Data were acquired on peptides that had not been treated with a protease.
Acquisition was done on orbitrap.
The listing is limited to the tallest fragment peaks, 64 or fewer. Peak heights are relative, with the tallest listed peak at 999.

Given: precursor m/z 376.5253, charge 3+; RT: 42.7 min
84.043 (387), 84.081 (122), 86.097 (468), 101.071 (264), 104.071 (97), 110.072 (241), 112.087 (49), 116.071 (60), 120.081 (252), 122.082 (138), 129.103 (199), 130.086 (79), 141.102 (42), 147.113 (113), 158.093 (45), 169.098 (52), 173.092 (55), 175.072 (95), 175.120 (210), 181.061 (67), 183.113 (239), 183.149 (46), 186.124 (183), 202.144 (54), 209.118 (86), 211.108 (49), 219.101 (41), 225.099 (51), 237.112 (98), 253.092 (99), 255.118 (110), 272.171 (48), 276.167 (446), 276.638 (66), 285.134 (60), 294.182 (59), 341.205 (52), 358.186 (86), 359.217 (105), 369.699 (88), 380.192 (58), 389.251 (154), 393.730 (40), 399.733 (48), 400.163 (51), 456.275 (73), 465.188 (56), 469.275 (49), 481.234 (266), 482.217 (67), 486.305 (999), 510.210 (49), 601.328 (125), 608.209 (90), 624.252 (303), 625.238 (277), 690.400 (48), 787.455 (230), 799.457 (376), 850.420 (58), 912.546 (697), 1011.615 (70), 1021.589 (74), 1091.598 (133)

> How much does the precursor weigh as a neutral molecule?
1126.554 Da, calculated as (m/z − 1.00728) × 3.

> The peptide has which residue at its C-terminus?
The residue is arginine (R).

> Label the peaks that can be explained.
Q-NH3 immonium (84.043); L/I immonium (86.097); a1 (101.071); H immonium (110.072); R-NH3 immonium (112.087); F immonium (120.081); y1-NH3 (158.093); y1 (175.120); y3-H2O²⁺ (186.124); b2-H2O (225.099); internal HD (253.092); b4-H2O²⁺ (255.118); y2 (276.167); internal FH (285.134); y6²⁺ (369.699); y3 (389.251); internal FHD (400.163); y4-NH3 (469.275); y4 (486.305); b4-NH3 (510.210); y5 (601.328); b5-H2O (624.252); b5-NH3 (625.238)

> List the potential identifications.
- QNFHDPLTR: 0.99

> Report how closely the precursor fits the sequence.
m/z (calc) = 376.5246; error = +1.9 ppm.

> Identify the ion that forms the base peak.
mz=486.305; ion=y4; description=the last 4 residues (PLTR), charge 1+